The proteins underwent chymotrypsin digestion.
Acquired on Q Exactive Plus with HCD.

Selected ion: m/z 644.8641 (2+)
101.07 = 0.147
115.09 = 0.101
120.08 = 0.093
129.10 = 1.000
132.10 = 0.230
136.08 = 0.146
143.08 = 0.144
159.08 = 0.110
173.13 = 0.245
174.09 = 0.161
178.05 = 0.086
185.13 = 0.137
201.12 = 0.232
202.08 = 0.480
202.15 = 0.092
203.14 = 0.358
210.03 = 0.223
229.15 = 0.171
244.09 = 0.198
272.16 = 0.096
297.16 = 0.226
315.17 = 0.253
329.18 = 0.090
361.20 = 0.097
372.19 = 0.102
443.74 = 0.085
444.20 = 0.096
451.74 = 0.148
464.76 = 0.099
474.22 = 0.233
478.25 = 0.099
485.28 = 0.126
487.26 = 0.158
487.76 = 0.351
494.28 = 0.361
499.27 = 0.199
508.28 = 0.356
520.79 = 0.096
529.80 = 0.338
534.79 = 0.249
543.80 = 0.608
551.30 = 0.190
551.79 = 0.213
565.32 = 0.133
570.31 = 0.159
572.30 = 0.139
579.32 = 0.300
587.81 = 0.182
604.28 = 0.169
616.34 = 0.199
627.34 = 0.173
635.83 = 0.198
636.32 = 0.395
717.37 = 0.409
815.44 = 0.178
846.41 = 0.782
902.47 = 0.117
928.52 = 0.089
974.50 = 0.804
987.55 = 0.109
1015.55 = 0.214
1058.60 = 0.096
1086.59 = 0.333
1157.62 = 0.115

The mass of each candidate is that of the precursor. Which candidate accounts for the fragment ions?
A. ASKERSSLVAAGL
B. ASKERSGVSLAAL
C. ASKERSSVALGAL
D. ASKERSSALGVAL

Candidate B. Matches among the b and y ions: 5 for A, 12 for B, 8 for C and 8 for D.

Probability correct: 0.99
Peak assignments:
- y1, 132.10
- b2, 159.08
- y2-H2O, 185.13
- y2, 203.14
- internal-SLA, 272.16
- b9^2+, 451.74
- b10-H2O^2+, 499.27
- b10^2+, 508.28
- b11-H2O^2+, 534.79
- b11^2+, 543.80
- b12-H2O^2+, 570.31
- b12^2+, 579.32
- b8, 815.44
- b9, 902.47
- b10, 1015.55
- a11, 1058.60
- b11, 1086.59
- b12, 1157.62